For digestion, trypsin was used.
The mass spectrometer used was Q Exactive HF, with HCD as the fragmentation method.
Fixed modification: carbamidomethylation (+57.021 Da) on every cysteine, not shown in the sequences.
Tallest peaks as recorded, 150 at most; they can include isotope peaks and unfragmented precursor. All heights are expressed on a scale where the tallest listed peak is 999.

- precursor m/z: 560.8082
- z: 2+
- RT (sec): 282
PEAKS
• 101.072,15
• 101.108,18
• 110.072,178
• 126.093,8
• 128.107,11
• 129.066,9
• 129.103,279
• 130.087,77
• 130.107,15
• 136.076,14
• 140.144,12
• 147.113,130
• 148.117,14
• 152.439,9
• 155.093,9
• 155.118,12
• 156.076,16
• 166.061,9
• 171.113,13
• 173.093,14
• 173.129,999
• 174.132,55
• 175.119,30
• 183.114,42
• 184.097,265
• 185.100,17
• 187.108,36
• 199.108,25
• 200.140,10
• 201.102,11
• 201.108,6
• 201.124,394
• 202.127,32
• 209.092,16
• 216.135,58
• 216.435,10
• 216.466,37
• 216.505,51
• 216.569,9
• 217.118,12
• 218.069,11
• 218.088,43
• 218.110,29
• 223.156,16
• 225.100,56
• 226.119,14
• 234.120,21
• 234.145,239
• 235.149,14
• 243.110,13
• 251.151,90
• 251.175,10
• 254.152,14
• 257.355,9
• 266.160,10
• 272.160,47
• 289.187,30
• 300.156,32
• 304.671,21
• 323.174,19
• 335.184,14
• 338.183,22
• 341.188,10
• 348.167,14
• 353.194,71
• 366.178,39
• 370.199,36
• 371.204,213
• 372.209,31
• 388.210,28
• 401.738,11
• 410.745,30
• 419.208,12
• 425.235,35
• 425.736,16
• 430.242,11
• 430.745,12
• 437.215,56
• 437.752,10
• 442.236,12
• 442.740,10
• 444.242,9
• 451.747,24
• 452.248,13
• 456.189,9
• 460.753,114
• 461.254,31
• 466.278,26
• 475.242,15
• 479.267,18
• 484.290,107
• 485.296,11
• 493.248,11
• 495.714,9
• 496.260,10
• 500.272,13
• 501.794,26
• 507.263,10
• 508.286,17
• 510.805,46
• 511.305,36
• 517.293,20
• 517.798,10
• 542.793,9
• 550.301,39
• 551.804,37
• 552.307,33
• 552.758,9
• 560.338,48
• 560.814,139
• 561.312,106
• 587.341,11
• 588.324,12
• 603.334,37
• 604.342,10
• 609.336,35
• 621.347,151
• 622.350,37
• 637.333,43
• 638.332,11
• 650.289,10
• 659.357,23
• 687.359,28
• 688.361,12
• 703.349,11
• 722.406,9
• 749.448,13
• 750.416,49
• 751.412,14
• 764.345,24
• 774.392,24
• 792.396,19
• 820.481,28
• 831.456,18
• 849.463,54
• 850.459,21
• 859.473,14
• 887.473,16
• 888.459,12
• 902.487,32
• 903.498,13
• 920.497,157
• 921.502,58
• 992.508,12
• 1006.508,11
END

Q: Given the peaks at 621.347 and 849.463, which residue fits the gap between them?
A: For a gap of 228.116, the match is lysine (K) with succinylation, with residue mass 228.111.

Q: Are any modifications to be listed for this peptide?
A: Yes. On the peptide: succinylation on K4.

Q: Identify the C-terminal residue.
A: That is lysine (K).

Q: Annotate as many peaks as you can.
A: immonium K (101.108); immonium H (110.072); y1-H2O (129.103); y1-NH3 (130.087); y1-H2O isotope (130.107); y1 (147.113); y1 isotope (148.117); a2 (173.129); a2 isotope (174.132); b2-H2O (183.114); b2 (201.124); b2 isotope (202.127); y2-H2O (216.135); y2-NH3 (217.118); HL-CO internal (223.156); HS internal (225.100); y2 (234.145); y2 isotope (235.149); HL internal (251.151); b3-H2O (254.152); b3 (272.160); AK(succ) internal (300.156); LHS internal (338.183); y3-H2O (353.194); K(succ)H internal (366.178); y3 (371.204); y3 isotope (372.209); HLH internal (388.210); y6 2+ (425.235); y6 2+ isotope (425.736); AK(succ)H internal (437.215); b7 2+ (444.242); y7-H2O 2+ (451.747); y7-H2O 2+ isotope (452.248); y7 2+ (460.753); y7 2+ isotope (461.254); y4-H2O (466.278); HLHS internal (475.242); y4 (484.290); y4 isotope (485.296); b4 (500.272); y8-H2O 2+ (508.286); y8 2+ (517.293); y8 2+ isotope (517.798); LAK(succ)H internal (550.301); p-H2O 2+ (551.804); p-H2O 2+ isotope (552.307); p 2+ (560.814); p 2+ isotope (561.312); y5-H2O (603.334); y5-H2O isotope (604.342); a5 (609.336); y5 (621.347); y5 isotope (622.350); b5 (637.333); b5 isotope (638.332); b6 (750.416); y6-H2O (831.456); y6 (849.463); y6 isotope (850.459); b7 (887.473); y7-H2O (902.487); y7-H2O isotope (903.498); y7 (920.497); y7 isotope (921.502)

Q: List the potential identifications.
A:
1) SLAK(succ)HLHSK [0.90]

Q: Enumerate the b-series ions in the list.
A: b2, b3, b4, b5, b6 and b7.

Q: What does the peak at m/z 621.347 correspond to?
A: m/z 621.347 = y5; the last 5 residues (HLHSK), charge 1+.